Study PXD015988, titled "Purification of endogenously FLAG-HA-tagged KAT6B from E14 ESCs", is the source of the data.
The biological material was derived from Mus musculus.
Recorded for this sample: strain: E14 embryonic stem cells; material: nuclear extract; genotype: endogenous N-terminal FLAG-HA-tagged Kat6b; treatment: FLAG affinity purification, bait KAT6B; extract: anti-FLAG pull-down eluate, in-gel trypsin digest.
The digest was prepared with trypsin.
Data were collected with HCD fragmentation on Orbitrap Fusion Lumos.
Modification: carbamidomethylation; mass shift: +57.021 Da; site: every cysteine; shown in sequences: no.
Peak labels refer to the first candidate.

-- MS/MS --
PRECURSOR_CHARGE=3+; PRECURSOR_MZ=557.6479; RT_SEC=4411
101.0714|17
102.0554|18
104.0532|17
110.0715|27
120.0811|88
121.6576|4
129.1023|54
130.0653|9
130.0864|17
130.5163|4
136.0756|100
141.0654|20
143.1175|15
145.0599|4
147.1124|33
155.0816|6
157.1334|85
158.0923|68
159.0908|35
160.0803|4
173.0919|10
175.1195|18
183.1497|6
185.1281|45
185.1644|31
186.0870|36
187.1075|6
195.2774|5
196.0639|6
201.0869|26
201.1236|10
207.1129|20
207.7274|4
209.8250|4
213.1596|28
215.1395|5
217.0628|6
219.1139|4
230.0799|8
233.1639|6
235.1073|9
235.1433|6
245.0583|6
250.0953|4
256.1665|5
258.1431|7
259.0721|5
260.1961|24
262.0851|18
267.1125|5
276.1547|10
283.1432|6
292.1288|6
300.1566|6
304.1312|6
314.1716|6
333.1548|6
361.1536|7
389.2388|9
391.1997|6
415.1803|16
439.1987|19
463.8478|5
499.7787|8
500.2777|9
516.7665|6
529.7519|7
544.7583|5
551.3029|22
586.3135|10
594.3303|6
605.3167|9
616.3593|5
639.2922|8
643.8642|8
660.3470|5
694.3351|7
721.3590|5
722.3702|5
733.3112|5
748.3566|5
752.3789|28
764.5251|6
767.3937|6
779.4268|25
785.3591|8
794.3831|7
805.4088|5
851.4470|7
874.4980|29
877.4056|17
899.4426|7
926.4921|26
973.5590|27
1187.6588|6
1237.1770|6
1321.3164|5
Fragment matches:
101.0714  imm. Q
102.0554  imm. E
129.1023  y1-H2O
130.0864  y1-NH3
147.1124  y1
157.1334  a2
185.1281  b2
256.1665  b3
594.3303  y10^2+
643.8642  y11^2+
779.4268  b8-H2O
874.4980  y7
973.5590  y8
1187.6588  y10
Leading candidate: ALAEVDVVTLEQQKK
Estimated confidence: secure, 99%
Elemental formula: C73H127N19O25 | Monoisotopic mass: 1669.9251 Da | Error: -1.9 ppm | Matched intensity: 26% | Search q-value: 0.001 | Species: Mus musculus | Observed mass: 1669.922 Da | Residues whose order the peaks leave open: A1-L2, D6-V7, T9-K14